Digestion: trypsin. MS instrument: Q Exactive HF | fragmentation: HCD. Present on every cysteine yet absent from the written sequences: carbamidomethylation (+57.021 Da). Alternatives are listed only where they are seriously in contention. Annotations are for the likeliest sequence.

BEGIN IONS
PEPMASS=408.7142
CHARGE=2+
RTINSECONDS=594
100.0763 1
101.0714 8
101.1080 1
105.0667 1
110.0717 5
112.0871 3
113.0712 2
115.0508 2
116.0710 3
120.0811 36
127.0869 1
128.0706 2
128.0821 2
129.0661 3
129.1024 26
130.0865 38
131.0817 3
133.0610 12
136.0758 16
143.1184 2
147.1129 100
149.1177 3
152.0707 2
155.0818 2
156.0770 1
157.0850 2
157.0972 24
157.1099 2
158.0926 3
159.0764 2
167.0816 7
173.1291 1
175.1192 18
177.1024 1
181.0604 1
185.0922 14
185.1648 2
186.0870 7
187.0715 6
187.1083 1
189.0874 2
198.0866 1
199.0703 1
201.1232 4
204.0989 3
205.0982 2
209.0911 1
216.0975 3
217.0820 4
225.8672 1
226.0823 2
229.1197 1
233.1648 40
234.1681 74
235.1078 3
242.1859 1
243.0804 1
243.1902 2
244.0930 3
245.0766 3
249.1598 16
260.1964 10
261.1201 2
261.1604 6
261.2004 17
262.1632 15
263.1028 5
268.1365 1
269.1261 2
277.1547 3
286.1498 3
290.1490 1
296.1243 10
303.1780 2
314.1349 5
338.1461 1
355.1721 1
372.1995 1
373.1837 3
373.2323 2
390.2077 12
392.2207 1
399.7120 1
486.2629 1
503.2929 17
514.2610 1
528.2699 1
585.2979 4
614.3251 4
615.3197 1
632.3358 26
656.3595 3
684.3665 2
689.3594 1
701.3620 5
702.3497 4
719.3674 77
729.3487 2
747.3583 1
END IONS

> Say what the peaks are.
175.1192 -> y1 +R; 303.1780 -> y2 +Q; 390.2077 -> y3 +S; 503.2929 -> y4 +L; 632.3358 -> y5 +E; 719.3674 -> y6 +S; 185.0922 -> b2 +PS; 314.1349 -> b3 +E; 157.1099 -> y1-H2O; 158.0926 -> y1-NH3; 286.1498 -> y2-NH3; 372.1995 -> y3-H2O; 373.1837 -> y3-NH3; 486.2629 -> y4-NH3; 614.3251 -> y5-H2O; 701.3620 -> y6-H2O; 167.0816 -> b2-H2O; 296.1243 -> b3-H2O; 157.0972 -> a2; 399.7120 -> parent-H2O 2+; 101.0714 -> imm Q; 112.0871 -> imm R-NH3

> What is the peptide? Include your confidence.
PSELSQR
Estimated confidence: high, 99%

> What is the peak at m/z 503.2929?
m/z 503.2929 is y4: the last 4 residues (LSQR), charge 1+.

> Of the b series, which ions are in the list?
b2 and b3.

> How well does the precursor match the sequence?
Theory gives m/z 408.7141; the error is then +0.1 ppm.

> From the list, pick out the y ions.
y1, y2, y3, y4, y5 and y6.